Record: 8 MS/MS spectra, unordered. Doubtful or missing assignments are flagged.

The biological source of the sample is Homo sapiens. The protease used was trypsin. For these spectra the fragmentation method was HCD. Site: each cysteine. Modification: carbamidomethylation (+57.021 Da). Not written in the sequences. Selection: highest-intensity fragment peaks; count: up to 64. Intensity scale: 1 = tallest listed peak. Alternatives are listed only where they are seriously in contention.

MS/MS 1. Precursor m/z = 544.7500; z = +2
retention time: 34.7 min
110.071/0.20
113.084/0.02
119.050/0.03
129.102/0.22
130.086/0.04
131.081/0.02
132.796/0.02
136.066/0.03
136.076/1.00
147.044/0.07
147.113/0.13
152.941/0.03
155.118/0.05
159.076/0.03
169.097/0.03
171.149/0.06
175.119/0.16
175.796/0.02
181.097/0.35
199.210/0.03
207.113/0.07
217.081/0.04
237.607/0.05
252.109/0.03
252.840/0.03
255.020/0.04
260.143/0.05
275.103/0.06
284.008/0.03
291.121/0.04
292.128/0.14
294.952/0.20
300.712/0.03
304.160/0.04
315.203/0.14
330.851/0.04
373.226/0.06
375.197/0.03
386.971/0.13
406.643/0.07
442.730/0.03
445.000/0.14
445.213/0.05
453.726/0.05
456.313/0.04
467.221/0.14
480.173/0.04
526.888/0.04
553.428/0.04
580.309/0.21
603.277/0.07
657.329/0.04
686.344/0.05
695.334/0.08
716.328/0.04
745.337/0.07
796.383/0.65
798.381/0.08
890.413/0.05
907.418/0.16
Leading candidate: YQTDLYER with an M+1 precursor (0.90)
Elemental formula: C48H70N12O17
From protein: Peptidyl-prolyl cis-trans isomerase-like 4 (PPIL4, Q8WUA2)
Neutral mass: 1087.485 Da (M+1 peak)
Residues whose order the peaks leave open: Y1-Q2
Interpreted peaks:
mz,ion
136.076,Imm-Y
175.119,y1
217.081,int. TD
275.103,b2-NH3
292.128,b2
304.160,y2
467.221,y3
580.309,y4
603.277,b5-H2O
695.334,y5
796.383,y6
907.418,y7-NH3

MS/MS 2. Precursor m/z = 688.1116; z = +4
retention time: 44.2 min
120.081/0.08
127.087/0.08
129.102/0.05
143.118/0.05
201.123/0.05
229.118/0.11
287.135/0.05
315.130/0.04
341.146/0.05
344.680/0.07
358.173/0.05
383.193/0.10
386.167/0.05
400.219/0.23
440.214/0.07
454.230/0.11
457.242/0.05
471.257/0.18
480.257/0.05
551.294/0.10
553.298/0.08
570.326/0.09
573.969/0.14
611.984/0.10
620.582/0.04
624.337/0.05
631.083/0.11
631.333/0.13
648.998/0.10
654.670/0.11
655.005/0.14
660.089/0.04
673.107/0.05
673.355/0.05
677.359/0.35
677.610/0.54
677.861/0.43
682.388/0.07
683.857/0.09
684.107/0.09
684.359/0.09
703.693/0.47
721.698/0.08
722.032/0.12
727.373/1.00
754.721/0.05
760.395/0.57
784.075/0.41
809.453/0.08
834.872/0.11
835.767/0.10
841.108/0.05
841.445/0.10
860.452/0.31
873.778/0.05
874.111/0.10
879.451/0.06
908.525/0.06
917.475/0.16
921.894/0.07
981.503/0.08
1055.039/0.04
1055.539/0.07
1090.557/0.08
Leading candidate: [+43.0058]-IDKAVAFQNPQTHVIENLHAAAYR (0.90)
Elemental formula: C122H189N37O36
Precursor mass error: +2.8 ppm
From protein: Cytochrome b-c1 complex subunit 2, mitochondrial (UQCRC2, P22695)
Neutral mass: 2748.417 Da
Residues whose order the peaks leave open: I1-K3, P10-L18, A21-R24
Interpreted peaks:
mz,ion
120.081,Imm-F
129.102,a1
344.680,y6^2
383.193,b3-NH3
400.219,b3
454.230,b4-NH3
471.257,b4
480.257,y4
551.294,y5
553.298,b5-NH3
570.326,b5
573.969,y15^3
611.984,y16^3
624.337,b6-NH3
654.670,y17^3
655.005,y17^3+i
683.857,prec-NH3^4
684.107,prec-NH3^4+i
684.359,prec-NH3^4+2i
703.693,y18^3
727.373,y19^3
760.395,y20^3
784.075,y21^3
860.452,y15^2
917.475,y16^2
981.503,y17^2
1055.039,y18^2
1055.539,y18^2+i
1090.557,y19^2

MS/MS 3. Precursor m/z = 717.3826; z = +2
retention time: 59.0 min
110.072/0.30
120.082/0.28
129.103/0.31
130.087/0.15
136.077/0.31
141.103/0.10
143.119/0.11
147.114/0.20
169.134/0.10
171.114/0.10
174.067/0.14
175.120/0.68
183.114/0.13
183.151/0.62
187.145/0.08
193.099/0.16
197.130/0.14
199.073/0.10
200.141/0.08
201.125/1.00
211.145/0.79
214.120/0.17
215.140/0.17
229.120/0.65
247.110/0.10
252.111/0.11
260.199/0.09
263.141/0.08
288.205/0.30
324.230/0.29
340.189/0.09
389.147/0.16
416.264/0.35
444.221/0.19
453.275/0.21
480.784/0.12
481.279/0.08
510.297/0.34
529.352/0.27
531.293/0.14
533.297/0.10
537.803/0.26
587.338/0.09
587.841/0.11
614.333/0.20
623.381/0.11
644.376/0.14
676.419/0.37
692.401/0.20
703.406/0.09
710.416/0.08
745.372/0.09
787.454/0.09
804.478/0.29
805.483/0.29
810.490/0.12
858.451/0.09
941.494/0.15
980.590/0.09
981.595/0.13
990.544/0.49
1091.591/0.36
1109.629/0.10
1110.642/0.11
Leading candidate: DLLTGEQFIQLR with an M+1 precursor (0.90)
Elemental formula: C64H105N17O20
From protein: Pre-mRNA-processing factor 39 (PRPF39, Q86UA1)
Neutral mass: 1432.751 Da (M+1 peak)
Residues whose order the peaks leave open: D1-L2, G5-E6
Interpreted peaks:
mz,ion
120.082,Imm-F
175.120,y1
201.125,a2
229.120,b2
288.205,y2
416.264,y3
529.352,y4
676.419,y5
787.454,y6-NH3
804.478,y6
805.483,y6+i
990.544,y8
1091.591,y9

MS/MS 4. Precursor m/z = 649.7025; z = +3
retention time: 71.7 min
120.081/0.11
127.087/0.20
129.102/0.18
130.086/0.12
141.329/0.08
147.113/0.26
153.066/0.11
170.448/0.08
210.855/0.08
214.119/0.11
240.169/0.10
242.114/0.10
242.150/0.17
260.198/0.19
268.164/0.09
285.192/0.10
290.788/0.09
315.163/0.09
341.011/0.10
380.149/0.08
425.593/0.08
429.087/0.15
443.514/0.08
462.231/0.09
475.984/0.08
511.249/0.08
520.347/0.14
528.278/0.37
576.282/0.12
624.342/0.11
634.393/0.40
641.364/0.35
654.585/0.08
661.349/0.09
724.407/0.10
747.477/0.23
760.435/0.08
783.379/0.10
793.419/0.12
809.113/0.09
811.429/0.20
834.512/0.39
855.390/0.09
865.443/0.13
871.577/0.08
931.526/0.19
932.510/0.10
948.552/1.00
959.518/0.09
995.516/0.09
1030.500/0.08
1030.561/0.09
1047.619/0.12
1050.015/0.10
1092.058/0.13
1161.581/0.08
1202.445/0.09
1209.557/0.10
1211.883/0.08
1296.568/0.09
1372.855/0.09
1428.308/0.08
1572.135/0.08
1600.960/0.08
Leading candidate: [+43.0058]-KIENLTSAVNSLNFIIK (0.99)
Elemental formula: C87H147N23O27
Precursor mass error: +1.0 ppm
From protein: Multimerin-1 (MMRN1, Q13201)
Neutral mass: 1946.086 Da
Residues whose order the peaks leave open: K1-I2, E3-N4, T6-A8, F14-I15
Interpreted peaks:
mz,ion
120.081,Imm-F
129.102,y1-H2O
130.086,y1-NH3
147.113,y1
214.119,int. VN
260.198,y2
268.164,b2-NH3
285.192,b2
462.231,int. SLNF
511.249,b4-NH3
520.347,y4
528.278,b4
624.342,b5-NH3
634.393,y5
641.364,b5
747.477,y6
811.429,b7-H2O
834.512,y7
931.526,y8-NH3
948.552,y8
1047.619,y9

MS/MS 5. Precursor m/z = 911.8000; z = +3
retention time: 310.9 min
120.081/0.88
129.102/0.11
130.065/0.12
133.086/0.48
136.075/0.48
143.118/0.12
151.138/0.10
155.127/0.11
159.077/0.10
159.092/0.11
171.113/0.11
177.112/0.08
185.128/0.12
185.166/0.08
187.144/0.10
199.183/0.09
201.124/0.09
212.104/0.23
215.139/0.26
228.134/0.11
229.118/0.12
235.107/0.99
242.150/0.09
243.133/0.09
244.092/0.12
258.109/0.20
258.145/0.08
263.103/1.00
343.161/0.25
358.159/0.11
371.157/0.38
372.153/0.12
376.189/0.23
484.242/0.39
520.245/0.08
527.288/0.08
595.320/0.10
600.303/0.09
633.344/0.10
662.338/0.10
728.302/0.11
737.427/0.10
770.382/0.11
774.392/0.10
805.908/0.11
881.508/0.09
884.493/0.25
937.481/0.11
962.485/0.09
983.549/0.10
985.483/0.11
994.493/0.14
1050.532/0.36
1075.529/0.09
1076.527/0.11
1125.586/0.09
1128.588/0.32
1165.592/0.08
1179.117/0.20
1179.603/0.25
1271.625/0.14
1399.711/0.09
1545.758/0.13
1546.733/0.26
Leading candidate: DFLTGVLDNLVEQNVLNWKEEEK with an M+1 precursor (0.90)
Elemental formula: C122H190N30O41
From protein: Caspase-4 (CASP4, P49662)
Neutral mass: 2732.378 Da (M+1 peak)
Residues whose order the peaks leave open: D1-F2, G5-V6, L7-V11, E12-V15, L16-W18, K19-K23
Interpreted peaks:
mz,ion
120.081,Imm-F
129.102,y1-H2O
159.092,Imm-W
235.107,a2
258.145,y2-H2O
263.103,b2
343.161,int. LDN
372.153,int. EQN
376.189,b3
662.338,y5
985.483,y16-NH3^2
1050.532,y17^2
1075.529,y8
1076.527,y8+i
1128.588,y19^2
1179.117,y20^2
1271.625,y10-NH3
1399.711,y11-NH3
1545.758,y12

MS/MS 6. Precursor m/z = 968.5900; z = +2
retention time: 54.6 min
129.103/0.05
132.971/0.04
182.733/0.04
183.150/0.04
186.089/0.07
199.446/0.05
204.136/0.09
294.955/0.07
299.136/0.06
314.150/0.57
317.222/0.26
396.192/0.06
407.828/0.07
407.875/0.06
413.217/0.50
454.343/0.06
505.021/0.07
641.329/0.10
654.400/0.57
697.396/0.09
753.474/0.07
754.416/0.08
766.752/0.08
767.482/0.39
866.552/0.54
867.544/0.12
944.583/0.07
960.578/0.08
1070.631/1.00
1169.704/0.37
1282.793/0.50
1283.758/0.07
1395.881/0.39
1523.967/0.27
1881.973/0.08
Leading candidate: ANQVKIIVPNSTAGLIIGK (0.99)
Elemental formula: C87H154N24O25
Precursor mass error: +7.1 ppm
From protein: RNA-binding protein Nova-1 (NOVA1, P51513)
Neutral mass: 1935.165 Da
Residues whose order the peaks leave open: A1-N2, P9-G14, G18-K19
Interpreted peaks:
mz,ion
129.103,y1-H2O
186.089,b2
204.136,y2
299.136,int. PNS
314.150,b3
317.222,y3
396.192,b4-NH3
413.217,b4
454.343,int. VKII
654.400,b6
697.396,b14^2
753.474,y15-H2O^2
767.482,b7
866.552,b8
867.544,y17-NH3^2
1070.631,y11
1169.704,y12
1282.793,y13
1395.881,y14
1523.967,y15

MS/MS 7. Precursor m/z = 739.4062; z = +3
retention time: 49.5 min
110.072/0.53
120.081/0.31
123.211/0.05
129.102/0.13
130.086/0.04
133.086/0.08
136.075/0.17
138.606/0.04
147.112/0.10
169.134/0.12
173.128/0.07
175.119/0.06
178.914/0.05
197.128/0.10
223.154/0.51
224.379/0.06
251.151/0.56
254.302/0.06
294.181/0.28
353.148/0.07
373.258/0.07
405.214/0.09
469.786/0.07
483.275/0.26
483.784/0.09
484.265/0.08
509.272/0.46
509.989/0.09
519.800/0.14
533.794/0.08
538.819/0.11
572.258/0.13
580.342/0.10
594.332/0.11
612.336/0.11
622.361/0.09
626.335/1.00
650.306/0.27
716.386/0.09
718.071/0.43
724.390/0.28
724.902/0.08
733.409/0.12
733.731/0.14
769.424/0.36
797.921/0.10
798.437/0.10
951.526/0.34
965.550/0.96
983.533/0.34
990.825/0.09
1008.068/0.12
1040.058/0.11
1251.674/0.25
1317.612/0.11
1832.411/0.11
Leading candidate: HLM[+15.9949]VRLNSVGQPVFLSQFK (0.99)
Elemental formula: C101H162N28O26S
Precursor mass error: +1.4 ppm
From protein: Methyltransferase-like protein 22 (METTL22, Q9BUU2)
Neutral mass: 2215.197 Da
Residues whose order the peaks leave open: M3-S8, G10-Q11, P12-V13, S16-Q17
Interpreted peaks:
mz,ion
110.072,Imm-H
120.081,Imm-F
129.102,y1-H2O
130.086,y1-NH3
147.112,y1
169.134,int. PV-CO
197.128,int. PV
223.154,a2
251.151,b2
294.181,y2
405.214,y3-NH3
483.275,y8^2
484.265,b8^2
509.272,y4
533.794,b9^2
622.361,y5
626.335,b11^2
718.071,prec-CH4SO^3
724.390,b13^2
733.409,prec-H2O^3
733.731,prec-NH3^3
769.424,y6
797.921,b14^2
965.550,y8
983.533,y17^2
1040.058,y18^2
1251.674,b11

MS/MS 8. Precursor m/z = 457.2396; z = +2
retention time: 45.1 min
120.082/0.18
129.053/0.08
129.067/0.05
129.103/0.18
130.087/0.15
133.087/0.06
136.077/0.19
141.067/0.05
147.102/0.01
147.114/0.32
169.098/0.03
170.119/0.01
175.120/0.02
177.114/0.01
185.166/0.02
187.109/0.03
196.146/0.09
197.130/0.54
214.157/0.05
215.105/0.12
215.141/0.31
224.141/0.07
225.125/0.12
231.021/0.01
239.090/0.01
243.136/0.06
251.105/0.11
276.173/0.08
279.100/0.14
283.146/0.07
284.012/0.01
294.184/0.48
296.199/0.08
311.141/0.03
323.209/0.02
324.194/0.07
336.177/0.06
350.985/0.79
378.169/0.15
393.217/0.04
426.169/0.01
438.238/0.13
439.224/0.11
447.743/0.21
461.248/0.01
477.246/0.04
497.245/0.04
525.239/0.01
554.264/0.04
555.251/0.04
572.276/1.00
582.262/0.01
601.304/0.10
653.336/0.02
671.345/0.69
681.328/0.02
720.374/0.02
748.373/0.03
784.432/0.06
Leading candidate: QLVDYFK with an M+1 precursor (0.55); alternatively Q[+0.9840]LVDYFK (0.35)
From protein: FERM, ARHGEF and pleckstrin domain-containing protein 2 (FARP2, O94887)
Neutral mass: 912.465 Da (M+1 peak)
Interpreted peaks for the leading candidate:
mz,ion
120.082,Imm-F
129.103,y1-H2O
130.087,y1-NH3
136.077,Imm-Y
147.114,y1
187.109,int. VD-CO
214.157,a2
215.105,int. VD
224.141,b2-H2O
225.125,b2-NH3
251.105,int. DY-CO
276.173,y2-H2O
279.100,int. DY
283.146,int. YF-CO
294.184,y2
311.141,int. YF
323.209,b3-H2O
324.194,b3-NH3
336.177,y5^2
378.169,int. VDY
426.169,int. DYF
438.238,b4-H2O
439.224,b4-NH3
447.743,prec-H2O^2
525.239,int. VDYF
554.264,y4-H2O
555.251,y4-NH3
572.276,y4
601.304,b5-H2O
653.336,y5-H2O
671.345,y5
748.373,b6-H2O
784.432,y6